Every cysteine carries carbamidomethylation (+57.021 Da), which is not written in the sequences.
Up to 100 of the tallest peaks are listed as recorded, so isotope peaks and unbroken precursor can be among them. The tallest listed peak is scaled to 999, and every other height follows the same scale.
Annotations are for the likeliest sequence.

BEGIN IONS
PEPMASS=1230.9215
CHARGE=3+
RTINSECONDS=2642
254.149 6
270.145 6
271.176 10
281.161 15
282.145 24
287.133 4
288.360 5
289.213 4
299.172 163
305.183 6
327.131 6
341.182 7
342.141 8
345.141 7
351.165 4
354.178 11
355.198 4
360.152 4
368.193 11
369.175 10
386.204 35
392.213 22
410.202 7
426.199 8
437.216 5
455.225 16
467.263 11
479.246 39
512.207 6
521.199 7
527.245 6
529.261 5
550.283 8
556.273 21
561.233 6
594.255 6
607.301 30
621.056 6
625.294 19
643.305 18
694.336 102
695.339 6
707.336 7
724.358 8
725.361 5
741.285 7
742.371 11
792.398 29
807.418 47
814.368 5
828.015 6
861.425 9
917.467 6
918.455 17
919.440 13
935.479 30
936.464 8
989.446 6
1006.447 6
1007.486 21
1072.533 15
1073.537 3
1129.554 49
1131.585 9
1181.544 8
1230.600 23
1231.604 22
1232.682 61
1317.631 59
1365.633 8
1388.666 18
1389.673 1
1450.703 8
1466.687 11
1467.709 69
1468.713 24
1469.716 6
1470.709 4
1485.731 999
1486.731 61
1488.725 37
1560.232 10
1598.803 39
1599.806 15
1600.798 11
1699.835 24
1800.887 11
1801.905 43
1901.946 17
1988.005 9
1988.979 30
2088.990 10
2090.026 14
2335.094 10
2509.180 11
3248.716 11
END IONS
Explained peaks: y3+ (305.183), y4+ (392.213), y5+ (479.246), y6+ (550.283), y7+ (607.301), y8+ (694.336), y9+ (807.418), y10+ (935.479), y11+ (1072.533), y12+ (1129.554), y14+ (1317.631), y15+ (1388.666), y16+ (1485.731), y17+ (1598.803), y18+ (1699.835), y19+ (1800.887), y20+ (1901.946), y21+ (1988.979), y22+ (2090.026), y25+ (2335.094), y27+ (2509.180), b3+ (299.172), b4+ (386.204), b9+ (861.425), y10-H2O+ (917.467), y10-NH3+ (918.455), y16-H2O+ (1467.709), b3-H2O+ (281.161), b3-NH3+ (282.145), b4-H2O+ (368.193), b4-NH3+ (369.175), b5-H2O+ (455.225), b6-H2O+ (556.273), b7-H2O+ (643.305), b8-H2O+ (742.371), a3+ (271.176), y8+ isotope (695.339), y11+ isotope (1073.537), y15+ isotope (1389.673), y16-H2O+ isotope (1468.713), y16-H2O+ 2nd isotope (1469.716), y16-H2O+ 3rd isotope (1470.709), y16+ isotope (1486.731), y17+ isotope (1599.806), y17+ 2nd isotope (1600.798)
Shortlist:
  NAISSTSVTTGYSSGGMTSTTTIPASTGHQISGASSTGK (0.99)
Mass error: +2.7 ppm | Bonds covered: 24 of 38

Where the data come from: Sampled organism(s): Schistosoma mansoni. Recorded for this sample: material: esophageal fragment; time: adult, 45 days after mouse infection. Enzyme: trypsin.